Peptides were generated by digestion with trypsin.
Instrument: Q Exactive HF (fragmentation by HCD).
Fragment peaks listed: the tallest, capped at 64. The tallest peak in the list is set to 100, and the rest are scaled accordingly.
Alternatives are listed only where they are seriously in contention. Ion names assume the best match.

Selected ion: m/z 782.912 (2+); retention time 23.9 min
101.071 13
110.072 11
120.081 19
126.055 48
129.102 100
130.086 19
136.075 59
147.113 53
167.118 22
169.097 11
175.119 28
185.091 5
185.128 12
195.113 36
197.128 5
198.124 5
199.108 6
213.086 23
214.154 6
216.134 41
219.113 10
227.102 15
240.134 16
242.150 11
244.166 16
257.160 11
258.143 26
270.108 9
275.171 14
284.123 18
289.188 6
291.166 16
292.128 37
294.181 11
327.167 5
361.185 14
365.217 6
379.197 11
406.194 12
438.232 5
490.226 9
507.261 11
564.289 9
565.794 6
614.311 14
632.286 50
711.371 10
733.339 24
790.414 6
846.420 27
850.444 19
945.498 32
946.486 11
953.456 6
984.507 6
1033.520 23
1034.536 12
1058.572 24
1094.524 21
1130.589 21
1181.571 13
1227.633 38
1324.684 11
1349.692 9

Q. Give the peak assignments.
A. 147.113 = y(1) +K; 291.166 = y(3) +GS; 406.194 = y(4) +D; 632.286 = y(6) +PE; 733.339 = y(7) +T; 846.420 = y(8) +I; 1058.572 = y(10) +IV; 1349.692 = y(12) +YQ; 216.134 = b(2) +SK; 379.197 = b(3) +Y; 507.261 = b(4) +Q; 129.102 = y(1)-H2O; 130.086 = y(1)-NH3; 198.124 = b(2)-H2O; 199.108 = b(2)-NH3; 361.185 = b(3)-H2O; 490.226 = b(4)-NH3; 101.071 = imm(Q); 136.075 = imm(Y)

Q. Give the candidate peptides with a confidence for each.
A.
1. SKYQIVITPEDGSK (prob. 99%)

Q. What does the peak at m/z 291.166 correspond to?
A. m/z 291.166 is identified as y(3), representing the last 3 residues (GSK), charge 1+.

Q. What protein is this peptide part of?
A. Isopropylmalate dehydrogenase-like domain-containing protein (PCOR1329_LOCUS9169, A0ABN9Q9L2, Prorocentrum cordatum), residues 163 to 176.

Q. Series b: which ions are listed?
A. b2, b3 and b4.

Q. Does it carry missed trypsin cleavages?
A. It contains 1, located after K2.